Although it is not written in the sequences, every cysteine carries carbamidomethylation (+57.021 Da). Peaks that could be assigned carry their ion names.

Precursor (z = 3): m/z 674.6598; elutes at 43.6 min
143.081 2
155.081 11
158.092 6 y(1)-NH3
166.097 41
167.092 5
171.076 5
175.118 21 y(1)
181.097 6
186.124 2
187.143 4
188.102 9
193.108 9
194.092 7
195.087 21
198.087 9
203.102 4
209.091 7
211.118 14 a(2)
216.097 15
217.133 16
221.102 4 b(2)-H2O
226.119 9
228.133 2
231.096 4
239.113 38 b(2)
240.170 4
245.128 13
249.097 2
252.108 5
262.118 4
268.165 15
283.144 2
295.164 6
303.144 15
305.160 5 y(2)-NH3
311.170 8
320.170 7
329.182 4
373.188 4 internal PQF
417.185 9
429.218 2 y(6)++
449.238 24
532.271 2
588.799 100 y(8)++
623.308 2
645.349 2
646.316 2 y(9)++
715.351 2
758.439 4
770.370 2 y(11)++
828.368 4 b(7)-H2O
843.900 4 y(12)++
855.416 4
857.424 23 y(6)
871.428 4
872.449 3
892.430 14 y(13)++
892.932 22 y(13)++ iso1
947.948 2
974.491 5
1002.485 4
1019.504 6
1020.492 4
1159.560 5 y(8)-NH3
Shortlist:
1. HTPFFTN[+0.9840]YRPQFYFR - 99%
Mods: deamidation on N7; Calculated monoisotopic mass: 2020.9584 Da; Error: -0.4 ppm; Matched intensity: 43%; Bonds covered: 7 of 14; Residues the ladder does not order: H1-T2, F5-T6, Y8-R9, P10-F14

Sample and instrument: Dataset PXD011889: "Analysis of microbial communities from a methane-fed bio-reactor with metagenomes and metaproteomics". Microbial communities from a methane-fed bioreactor using selenate as the electron acceptor were studied to link community members to methane oxidation and selenate reduction. Metagenomes from biological replicates served as the protein database for metaproteomic detection of expressed proteins. Recorded for this sample: organism: bioreactor microbial community (Methylocystis, Pseudoxanthomonas, Meiothermus); treatment: methane with selenate as electron acceptor. Proteolytic enzyme: trypsin. MS instrument: Q Exactive Plus | fragmentation: HCD.